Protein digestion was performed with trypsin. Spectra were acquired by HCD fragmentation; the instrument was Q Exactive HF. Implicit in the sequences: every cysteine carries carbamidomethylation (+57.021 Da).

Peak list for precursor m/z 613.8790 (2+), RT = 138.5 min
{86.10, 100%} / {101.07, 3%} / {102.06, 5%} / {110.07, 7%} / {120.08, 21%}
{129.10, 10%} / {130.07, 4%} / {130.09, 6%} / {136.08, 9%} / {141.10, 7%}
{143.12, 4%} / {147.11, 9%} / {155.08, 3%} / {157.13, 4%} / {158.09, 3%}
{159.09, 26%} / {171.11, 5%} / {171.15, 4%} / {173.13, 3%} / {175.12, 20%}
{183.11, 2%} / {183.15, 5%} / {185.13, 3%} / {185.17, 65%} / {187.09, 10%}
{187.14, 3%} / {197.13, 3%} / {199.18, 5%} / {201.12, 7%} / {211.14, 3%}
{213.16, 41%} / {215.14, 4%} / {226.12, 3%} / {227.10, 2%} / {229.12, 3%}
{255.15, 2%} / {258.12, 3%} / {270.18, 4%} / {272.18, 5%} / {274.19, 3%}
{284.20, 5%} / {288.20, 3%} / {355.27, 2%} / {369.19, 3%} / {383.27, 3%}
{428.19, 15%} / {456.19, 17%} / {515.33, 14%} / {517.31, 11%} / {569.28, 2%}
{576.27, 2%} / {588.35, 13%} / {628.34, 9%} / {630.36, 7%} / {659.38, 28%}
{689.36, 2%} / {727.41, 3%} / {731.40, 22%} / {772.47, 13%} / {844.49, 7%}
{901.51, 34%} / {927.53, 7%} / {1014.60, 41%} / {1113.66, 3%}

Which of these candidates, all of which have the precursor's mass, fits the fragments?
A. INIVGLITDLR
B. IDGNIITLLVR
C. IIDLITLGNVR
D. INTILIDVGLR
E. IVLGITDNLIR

Candidate E, IVLGITDNLIR.

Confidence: 0.99
Fragment ions: Imm-L/I at 86.10, internal-LG-CO at 143.12, y1-NH3+ at 158.09, internal-LG at 171.11, y1+ at 175.12, a2+ at 185.17, internal-IT-CO at 187.14, internal-IT-H2O at 197.13, b2+ at 213.16, internal-IT at 215.14, internal-VLG at 270.18, internal-LGI at 284.20, y2+ at 288.20, a4+ at 355.27, b4+ at 383.27, y4+ at 515.33, y5+ at 630.36, y6+ at 731.40, y7+ at 844.49, y8+ at 901.51, y9+ at 1014.60, y10+ at 1113.66